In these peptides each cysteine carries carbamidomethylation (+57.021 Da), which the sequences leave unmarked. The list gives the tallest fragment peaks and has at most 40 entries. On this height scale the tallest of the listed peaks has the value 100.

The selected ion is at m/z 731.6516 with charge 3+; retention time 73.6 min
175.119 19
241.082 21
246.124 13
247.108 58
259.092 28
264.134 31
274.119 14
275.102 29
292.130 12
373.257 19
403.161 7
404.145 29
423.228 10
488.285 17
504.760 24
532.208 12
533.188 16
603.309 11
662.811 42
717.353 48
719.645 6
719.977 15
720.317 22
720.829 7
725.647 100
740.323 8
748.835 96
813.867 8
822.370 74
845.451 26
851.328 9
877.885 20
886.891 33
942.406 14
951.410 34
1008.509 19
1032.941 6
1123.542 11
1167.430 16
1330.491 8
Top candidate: QYEEFGDSNDYKNDDVVR
How sure: very high
PTMs: none | Explained intensity: 89% | Measured neutral mass: 2191.933 Da
Ion assignments:
* 175.119 = y1
* 241.082 = int. EE-18
* 259.092 = int. EE
* 264.134 = a2
* 274.119 = b2-18
* 275.102 = b2-17
* 292.130 = b2
* 373.257 = y3
* 403.161 = b3-18
* 404.145 = b3-17
* 423.228 = y7(2+)
* 488.285 = y4
* 504.760 = y8(2+)
* 532.208 = b4-18
* 533.188 = b4-17
* 603.309 = y5
* 662.811 = y11(2+)
* 717.353 = y6
* 720.317 = y12(2+)
* 725.647 = precursor-18(3+)
* 740.323 = y13-17(2+)
* 748.835 = y13(2+)
* 822.370 = y14(2+)
* 845.451 = y7
* 851.328 = b7-18
* 877.885 = y15-18(2+)
* 886.891 = y15(2+)
* 942.406 = y16-18(2+)
* 951.410 = y16(2+)
* 1008.509 = y8
* 1032.941 = y17(2+)
* 1123.542 = y9
* 1167.430 = b10-18
* 1330.491 = b11-18

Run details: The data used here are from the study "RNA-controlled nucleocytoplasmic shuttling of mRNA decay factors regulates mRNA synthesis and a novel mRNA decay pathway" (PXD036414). The origin of the sample is Saccharomyces cerevisiae. The peptides come from proteins digested with trypsin. Which instrument and fragmentation? Q Exactive and HCD.